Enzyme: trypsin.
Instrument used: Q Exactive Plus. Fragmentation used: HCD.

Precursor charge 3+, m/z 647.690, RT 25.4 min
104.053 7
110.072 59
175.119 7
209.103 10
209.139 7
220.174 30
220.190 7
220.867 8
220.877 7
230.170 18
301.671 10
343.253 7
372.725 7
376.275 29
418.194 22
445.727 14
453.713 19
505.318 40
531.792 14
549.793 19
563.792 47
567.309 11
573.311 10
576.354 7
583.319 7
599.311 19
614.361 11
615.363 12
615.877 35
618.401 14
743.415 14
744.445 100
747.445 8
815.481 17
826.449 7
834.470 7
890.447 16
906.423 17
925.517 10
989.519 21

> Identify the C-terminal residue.
Lysine, i.e. K.

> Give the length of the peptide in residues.
Peptide length = 14 residues.

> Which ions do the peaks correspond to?
376.275 (y1 +K(tmt)); 505.318 (y2 +E); 576.354 (y3 +A); 744.445 (y5 +PA); 372.725 (y5 2+); 815.481 (y6 +A); 573.311 (b3 +(tmt)-EVD); 743.415 (b5 +AV); 890.447 (b6 +M(ox)); 989.519 (b7 +V); 563.792 (b8 2+ +H); 599.311 (b9 2+ +A); 826.449 (b6-CH4SO); 925.517 (b7-CH4SO); 209.103 (int. HA); 104.053 (immonium M); 110.072 (immonium H); 230.170 (tag ion)

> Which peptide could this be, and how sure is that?
(tmt)-EVDAVM(ox)VHAPAAEK(tmt)
Match confidence: 0.99

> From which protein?
ABC transporter substrate-binding protein (DQK91_15525, A0A6P1ZGX9), residues 80 to 93.

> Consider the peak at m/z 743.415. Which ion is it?
Assignment for m/z 743.415: b5, i.e. the first 5 residues (EVDAV), charge 1+.